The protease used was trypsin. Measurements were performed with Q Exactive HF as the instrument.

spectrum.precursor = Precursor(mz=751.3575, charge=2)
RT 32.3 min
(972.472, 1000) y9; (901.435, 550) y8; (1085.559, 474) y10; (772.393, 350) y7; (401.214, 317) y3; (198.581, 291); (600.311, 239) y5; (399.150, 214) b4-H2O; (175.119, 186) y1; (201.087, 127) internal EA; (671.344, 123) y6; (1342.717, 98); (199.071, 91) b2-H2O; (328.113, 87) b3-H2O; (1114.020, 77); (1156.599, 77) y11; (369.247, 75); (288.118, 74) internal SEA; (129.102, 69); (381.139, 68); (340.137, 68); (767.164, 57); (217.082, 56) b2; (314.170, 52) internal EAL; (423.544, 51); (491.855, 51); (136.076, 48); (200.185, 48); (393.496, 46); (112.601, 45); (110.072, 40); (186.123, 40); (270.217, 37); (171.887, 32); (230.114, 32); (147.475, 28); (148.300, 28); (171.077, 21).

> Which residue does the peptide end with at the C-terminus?
Arginine [R].

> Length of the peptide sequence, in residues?
14 residues long.

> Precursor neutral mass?
1500.700 Da, found by subtracting 1.00728 from the m/z and multiplying the difference by 2.

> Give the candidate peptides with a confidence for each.
ESEALAETAAQPER (high)

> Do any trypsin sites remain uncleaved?
None were missed.

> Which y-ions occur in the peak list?
y1, y3, y5, y6, y7, y8, y9, y10 and y11.